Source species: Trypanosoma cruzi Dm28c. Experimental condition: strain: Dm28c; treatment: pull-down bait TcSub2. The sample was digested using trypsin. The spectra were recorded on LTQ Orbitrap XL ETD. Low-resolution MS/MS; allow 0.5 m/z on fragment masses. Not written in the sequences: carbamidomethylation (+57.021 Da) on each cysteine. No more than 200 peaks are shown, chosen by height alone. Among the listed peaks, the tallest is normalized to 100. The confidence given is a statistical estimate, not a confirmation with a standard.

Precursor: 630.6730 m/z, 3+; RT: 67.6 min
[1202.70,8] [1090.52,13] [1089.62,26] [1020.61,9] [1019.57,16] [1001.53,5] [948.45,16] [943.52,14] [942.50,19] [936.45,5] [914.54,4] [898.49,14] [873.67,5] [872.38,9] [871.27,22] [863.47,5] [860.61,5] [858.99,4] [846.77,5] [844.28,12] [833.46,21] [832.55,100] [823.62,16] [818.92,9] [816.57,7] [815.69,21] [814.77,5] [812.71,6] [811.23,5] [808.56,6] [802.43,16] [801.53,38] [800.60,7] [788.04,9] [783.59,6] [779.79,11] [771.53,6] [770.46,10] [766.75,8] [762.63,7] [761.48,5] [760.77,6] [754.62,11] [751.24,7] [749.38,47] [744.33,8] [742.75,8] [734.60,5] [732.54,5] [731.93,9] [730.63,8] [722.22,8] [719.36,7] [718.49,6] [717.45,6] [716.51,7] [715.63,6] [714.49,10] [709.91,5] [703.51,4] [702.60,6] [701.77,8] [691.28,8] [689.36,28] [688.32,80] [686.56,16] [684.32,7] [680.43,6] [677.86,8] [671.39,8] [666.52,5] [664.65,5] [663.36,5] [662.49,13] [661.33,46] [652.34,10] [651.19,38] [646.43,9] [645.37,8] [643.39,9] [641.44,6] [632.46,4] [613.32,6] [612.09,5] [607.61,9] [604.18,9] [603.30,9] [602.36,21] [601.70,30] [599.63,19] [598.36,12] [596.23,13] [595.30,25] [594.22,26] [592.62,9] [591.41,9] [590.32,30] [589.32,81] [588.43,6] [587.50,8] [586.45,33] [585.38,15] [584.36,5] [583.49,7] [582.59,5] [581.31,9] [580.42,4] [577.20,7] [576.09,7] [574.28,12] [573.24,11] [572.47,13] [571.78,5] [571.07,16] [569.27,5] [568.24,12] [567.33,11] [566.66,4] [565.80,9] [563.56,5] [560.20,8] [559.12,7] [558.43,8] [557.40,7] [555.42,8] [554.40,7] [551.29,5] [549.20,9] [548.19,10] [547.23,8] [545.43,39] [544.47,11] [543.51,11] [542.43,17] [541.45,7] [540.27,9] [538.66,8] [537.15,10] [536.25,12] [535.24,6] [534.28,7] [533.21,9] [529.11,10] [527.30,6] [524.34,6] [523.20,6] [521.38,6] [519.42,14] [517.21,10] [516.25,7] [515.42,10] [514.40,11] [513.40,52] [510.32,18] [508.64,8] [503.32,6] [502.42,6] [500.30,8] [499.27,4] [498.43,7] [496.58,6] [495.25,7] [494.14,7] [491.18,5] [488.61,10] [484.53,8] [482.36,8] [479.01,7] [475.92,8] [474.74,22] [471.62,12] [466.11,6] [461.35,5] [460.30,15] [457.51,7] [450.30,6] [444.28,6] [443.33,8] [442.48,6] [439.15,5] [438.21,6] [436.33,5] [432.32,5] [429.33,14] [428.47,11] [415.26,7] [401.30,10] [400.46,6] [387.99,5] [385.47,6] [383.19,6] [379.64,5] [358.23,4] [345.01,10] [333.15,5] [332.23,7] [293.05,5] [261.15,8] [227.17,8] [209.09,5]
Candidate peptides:
- LLYEAAPLAM[Oxidation]LVEQAGGK | confident
Modified residues: oxidation on M10 | Chemical formula: C85H140N20O26S | Monoisotopic mass: 1888.9968 Da | Precursor error: +0.2 ppm | Matched intensity: 31% | Precursor neutral mass: 1888.997 Da | Order not fixed by the main ion series: Y3-E4, P7-L8, G16-K18
Peak annotations: y16^2 (832.55) | y6 (589.32) | y7 (688.32) | b6 (661.33) | b10^2 (545.43) | y13^2 or b12^2 (651.19) | y8 (801.53) | y7 isotope (689.36) | b10 (1089.62) | y9^2 (474.74) | b15^2 (815.69) | b9 (942.50) | y10^2 (510.32) | y9 (948.45) | y8 isotope (802.43) | y10 (1019.57) | y14^2 (686.56) | y5 (460.30) | b9 isotope (943.52) | b10 isotope (1090.52) | b6 isotope (662.49) | y10 isotope (1020.61) | b2 (227.17) | b11 (1202.70) | y3 (261.15) | y4 (332.23) | y5 isotope (461.35)